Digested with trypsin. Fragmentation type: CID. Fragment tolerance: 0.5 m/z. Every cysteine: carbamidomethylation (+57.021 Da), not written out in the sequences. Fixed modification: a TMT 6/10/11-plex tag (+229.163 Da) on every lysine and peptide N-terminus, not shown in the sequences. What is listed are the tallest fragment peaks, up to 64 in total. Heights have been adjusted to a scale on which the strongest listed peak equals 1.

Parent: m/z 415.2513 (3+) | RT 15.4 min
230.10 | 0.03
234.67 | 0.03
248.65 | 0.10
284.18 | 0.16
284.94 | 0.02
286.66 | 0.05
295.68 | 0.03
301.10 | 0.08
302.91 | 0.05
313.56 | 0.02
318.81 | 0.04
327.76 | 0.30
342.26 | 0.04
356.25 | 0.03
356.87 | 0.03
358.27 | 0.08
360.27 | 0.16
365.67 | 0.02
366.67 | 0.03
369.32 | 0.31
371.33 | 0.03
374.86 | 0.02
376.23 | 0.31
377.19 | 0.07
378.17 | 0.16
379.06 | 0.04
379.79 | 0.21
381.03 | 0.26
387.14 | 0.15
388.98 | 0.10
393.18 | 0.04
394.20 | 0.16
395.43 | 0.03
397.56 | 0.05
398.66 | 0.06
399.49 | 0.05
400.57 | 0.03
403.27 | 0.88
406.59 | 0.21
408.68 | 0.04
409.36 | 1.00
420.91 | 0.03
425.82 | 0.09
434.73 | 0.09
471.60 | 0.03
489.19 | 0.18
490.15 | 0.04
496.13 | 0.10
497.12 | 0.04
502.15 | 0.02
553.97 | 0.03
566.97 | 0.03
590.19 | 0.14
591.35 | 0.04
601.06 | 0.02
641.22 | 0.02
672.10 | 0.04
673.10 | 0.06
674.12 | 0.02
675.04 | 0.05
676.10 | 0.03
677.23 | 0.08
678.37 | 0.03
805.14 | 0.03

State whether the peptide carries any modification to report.
Nope.

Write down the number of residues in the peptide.
7 residues long.

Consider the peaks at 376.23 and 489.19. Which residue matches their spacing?
The gap equals 112.96 and corresponds to leucine or isoleucine (L/I), which has a residue mass of 113.08.

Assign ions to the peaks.
248.65 b2^2; 284.18 b3^2; 327.76 b4^2; 369.32 b5-H2O^2; 376.23 y1; 377.19 y1 13C; 378.17 b5^2; 409.36 precursor-H2O^3; 425.82 b6-H2O^2; 434.73 b6^2; 489.19 y2; 490.15 y2 13C; 496.13 b2; 497.12 b2 13C; 590.19 y3; 591.35 y3 13C; 677.23 y4; 678.37 y4 13C

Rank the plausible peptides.
EHASTLK
Probability: 90%
Runners-up: none

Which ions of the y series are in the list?
y1, y2, y3 and y4.

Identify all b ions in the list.
b2, b3, b4, b5 and b6.

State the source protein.
Coiled-coil domain-containing protein 92 (Ccdc92, Q8VDN4), residues 23 to 29.

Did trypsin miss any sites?
There are none.